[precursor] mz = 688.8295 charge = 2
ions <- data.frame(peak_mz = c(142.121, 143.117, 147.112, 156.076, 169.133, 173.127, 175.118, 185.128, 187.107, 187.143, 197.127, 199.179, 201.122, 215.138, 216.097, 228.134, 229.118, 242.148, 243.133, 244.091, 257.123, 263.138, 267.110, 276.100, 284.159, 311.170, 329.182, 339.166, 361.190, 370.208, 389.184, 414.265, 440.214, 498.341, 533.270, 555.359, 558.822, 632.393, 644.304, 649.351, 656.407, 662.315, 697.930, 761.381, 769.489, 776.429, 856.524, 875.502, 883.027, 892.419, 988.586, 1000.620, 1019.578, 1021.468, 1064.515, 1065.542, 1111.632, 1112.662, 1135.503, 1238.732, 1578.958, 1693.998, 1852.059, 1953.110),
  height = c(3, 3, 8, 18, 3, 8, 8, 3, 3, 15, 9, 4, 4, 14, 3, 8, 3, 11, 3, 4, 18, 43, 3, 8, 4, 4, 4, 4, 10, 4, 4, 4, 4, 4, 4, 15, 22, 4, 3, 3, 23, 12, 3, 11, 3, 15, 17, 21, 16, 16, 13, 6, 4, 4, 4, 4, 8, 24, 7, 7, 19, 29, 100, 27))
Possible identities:
1. AGLNEMVEYITH (confidence 99%)
PTMs: none | Formula: C60H93N15O20S | Calculated monoisotopic mass: 1375.6442 Da | Matched intensity: 16% | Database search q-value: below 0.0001 | From protein: Serine/threonine-protein phosphatase 2A 56 kDa regulatory subunit delta isoform (PPP2R5D, Q14738) | Location: 147-158 | Neutral mass: 1375.644 Da
Peak labels:
156.076	y1
242.148	b3
257.123	y2
339.166	b4-NH3
370.208	y3
533.270	y4
644.304	y5-H2O
662.315	y5
761.381	y6
892.419	y7
1021.468	y8
1135.503	y9

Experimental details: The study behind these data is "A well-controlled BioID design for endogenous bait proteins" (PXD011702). Sample: Homo sapiens. Sample conditions: strain: HCT116; material: cells; treatment: doxorubicin and biotin; dose: doxorubicin 1 µM; biotin 50 µM; time: 24 h; medium: McCoy's 5A with dialyzed FBS; extract: streptavidin enrichment of biotinylated proteins. Protein digestion was performed with trypsin. Analysis was carried out on Q Exactive. Note that fragments of known charge are reported as if singly charged.